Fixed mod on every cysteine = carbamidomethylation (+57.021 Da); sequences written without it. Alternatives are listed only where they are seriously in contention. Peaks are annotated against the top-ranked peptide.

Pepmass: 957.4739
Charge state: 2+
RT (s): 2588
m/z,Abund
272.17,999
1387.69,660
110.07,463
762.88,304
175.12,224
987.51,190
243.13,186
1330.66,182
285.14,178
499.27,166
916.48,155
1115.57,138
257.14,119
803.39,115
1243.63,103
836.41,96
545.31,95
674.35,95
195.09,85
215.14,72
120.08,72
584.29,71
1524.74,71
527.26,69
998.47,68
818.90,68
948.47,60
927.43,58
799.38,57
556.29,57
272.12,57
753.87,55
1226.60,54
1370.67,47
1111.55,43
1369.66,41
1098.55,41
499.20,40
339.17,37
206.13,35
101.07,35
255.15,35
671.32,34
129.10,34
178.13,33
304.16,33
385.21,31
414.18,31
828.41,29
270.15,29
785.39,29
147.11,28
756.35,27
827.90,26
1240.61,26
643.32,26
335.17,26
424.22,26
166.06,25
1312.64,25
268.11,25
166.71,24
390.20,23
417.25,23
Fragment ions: imm(Q) (101.07), imm(H) (110.07), imm(F) (120.08), y1 (175.12), internal-HG (195.09), a2 (215.14), b2 (243.13), internal-FH-CO (257.14), internal-FH (285.14), y2 (304.16), b3 (390.20), internal-EFH (414.18), y3 (417.25), a4 (499.27), b4 (527.26), y4 (545.31), a5 (556.29), b5 (584.29), a6 (643.32), b6 (671.32), y5 (674.35), y13-H2O++ (753.87), y13++ (762.88), y6-H2O (785.39), b7 (799.38), y6 (803.39), y14-NH3++ (827.90), y14-NH3++ M+1 (828.41), y14++ (836.41), y7 (916.48), b8 (927.43), precursor-H2O++ (948.47), y8 (987.51), b9 (998.47), y9-NH3 (1098.55), b10 (1111.55), y9 (1115.57), y10-NH3 (1226.60), b11 (1240.61), y10 (1243.63), y11 (1330.66), y12-NH3 (1370.67), y12 (1387.69), y13 (1524.74)
Peptide call: LEFHGSQQALEEQLQ[Deamidated]R [very strong, 99%]
Modified residues: deamidation on Q15 | Chemical formula: C82H128N24O29 | Precursor error: +2.8 ppm | Explained intensity: 74% | Backbone bonds with an ion: 14 of 15 | Stretches of unproven order: L1-E2

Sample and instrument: This sample is of Homo sapiens origin. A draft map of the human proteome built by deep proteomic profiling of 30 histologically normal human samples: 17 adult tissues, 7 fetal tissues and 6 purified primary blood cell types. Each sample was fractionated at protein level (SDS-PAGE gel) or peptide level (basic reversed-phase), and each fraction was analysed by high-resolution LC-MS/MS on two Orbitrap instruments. Fragmentation: HCD.